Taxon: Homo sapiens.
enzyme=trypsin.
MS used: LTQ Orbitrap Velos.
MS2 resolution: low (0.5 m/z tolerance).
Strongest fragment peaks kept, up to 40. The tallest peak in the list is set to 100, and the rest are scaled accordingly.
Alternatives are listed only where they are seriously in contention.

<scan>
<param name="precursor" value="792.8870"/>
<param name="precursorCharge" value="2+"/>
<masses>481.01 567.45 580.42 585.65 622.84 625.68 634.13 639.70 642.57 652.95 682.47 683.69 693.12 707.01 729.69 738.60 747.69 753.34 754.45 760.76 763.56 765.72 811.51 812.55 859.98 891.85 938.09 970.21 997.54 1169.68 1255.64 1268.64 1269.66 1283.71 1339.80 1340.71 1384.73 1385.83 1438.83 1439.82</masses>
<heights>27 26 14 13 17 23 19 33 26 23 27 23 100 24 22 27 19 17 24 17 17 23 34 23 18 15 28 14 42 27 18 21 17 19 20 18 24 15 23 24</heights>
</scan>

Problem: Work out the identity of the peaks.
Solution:
y(5): 567.45
y(6): 682.47
y(7): 811.51
y(8): 997.54
y(9): 1169.68
y(9)++: 585.65
y(10): 1283.71
y(10)++: 642.57
y(11): 1384.73
y(11)++: 693.12
b(10): 1268.64
b(11): 1339.80
b(12): 1438.83
y(7) isotope: 812.55
b(10) isotope: 1269.66
b(11) isotope: 1340.71
y(11) isotope: 1385.83
b(12) isotope: 1439.82

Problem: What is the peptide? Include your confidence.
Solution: SLTND[+57.0215]WEDHLAVK, very likely, 90%

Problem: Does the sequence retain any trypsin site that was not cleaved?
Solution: No site was missed.

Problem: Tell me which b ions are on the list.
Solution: b10, b11 and b12.

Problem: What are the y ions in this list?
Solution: y5, y6, y7, y8, y9, y10 and y11.